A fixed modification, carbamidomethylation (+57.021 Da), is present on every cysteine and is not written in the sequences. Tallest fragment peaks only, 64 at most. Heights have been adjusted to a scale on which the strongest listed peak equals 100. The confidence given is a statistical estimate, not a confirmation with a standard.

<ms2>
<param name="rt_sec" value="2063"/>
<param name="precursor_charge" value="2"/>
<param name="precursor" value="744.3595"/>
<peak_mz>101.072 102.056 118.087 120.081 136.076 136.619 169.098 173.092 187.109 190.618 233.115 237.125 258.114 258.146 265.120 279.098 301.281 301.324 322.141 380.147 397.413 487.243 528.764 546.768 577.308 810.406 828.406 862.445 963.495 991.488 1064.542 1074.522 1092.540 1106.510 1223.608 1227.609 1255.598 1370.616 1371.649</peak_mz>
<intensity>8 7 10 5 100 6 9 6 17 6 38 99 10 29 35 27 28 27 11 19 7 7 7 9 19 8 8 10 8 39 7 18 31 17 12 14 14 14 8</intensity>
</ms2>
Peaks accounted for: 118.087 = y1 +V; 233.115 = y2 +D; 1223.608 = y11; 265.120 = b2 +TY; 322.141 = b3 +G; 577.308 = b5 +VR; 862.445 = b8 +PST; 991.488 = b9 +E; 1092.540 = b10 +T; 546.768 = b10 2+; 1255.598 = b11 +Y; 1370.616 = b12 +D; 487.243 = b9-H2O 2+; 1074.522 = b10-H2O; 237.125 = a2; 963.495 = a9; 1064.542 = a10; 1227.609 = a11; 279.098 = int YD; 380.147 = int TYD; 102.056 = Imm-E; 136.076 = Imm-Y
Possible peptides:
1. TYGVRPSTETYDV (99%)
PTMs: none
Chemical formula: C65H98N16O24
Calculated monoisotopic mass: 1486.6940 Da
Precursor error: +7.0 ppm
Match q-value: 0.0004
Measured neutral mass: 1486.704 Da
Termini: one end was not made by the enzyme
Residues whose order the peaks leave open: T1-Y2, V4-R5, P6-T8

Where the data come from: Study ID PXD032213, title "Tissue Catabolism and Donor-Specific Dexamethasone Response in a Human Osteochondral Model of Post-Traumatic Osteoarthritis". Source organism: Homo sapiens. Proteins were cut into peptides with trypsin. For these measurements the instrument was Q Exactive HF-X and fragmentation was done by HCD.